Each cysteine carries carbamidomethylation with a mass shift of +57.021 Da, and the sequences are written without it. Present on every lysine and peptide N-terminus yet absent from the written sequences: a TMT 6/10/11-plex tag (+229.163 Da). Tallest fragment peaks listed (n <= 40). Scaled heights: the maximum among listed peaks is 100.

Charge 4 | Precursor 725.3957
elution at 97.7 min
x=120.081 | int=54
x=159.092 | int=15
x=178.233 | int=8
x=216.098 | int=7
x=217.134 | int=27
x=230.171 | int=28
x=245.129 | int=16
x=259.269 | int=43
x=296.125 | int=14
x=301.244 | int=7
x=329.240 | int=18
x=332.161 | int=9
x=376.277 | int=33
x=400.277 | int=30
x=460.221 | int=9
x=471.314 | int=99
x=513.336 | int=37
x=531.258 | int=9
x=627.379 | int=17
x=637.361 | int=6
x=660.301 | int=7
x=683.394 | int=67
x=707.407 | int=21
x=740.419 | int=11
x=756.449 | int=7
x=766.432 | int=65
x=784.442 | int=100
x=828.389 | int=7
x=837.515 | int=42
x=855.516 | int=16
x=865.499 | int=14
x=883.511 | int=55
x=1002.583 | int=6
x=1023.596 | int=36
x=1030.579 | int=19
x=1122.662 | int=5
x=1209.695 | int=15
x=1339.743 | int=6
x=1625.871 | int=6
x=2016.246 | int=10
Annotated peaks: 376.277 -> y1 +K | 513.336 -> y2 +H | 627.379 -> y3 +N | 837.515 -> y5 +LP | 1023.596 -> y6 +W | 1122.662 -> y7 +V | 1209.695 -> y8 +S | 329.240 -> b1 +V | 400.277 -> b2 +A | 471.314 -> b3 +A | 683.394 -> b5 +PD | 784.442 -> b6 +T | 883.511 -> b7 +V | 1030.579 -> b8 +F | 707.407 -> y4-NH3 | 766.432 -> b6-H2O | 865.499 -> b7-H2O | 301.244 -> a1 | 756.449 -> a6 | 855.516 -> a7 | 1002.583 -> a8 | 216.098 -> int SQ | 217.134 -> int FP-CO | 245.129 -> int FP | 332.161 -> int PFS | 460.221 -> int PFSQ | 531.258 -> int PFSQA | 660.301 -> int PFSQAE | 120.081 -> F immonium | 159.092 -> W immonium | 230.171 -> whole tag
Leading candidate: VAAPDTVFPFSQAESVWLPNHK 99%
Modifications: only the fixed ones | Monoisotopic mass: 2897.5482 Da | Error: +1.9 ppm | Protein's organism: Bacillus subtilis | Observed mass: 2897.554 Da | Residues the ladder does not order: P4-D5, P9-E14, L18-P19

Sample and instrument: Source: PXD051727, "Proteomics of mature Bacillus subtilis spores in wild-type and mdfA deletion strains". Derived from Bacillus subtilis PY79. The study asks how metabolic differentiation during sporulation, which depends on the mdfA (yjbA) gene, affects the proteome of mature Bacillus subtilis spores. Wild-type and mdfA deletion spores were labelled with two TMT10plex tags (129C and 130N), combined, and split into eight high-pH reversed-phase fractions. Recorded for this sample: strain: PY79; material: mature spores; extract: high pH reversed-phase peptide fraction; fraction: 6. Proteolysis was carried out with trypsin. Run on Orbitrap Fusion.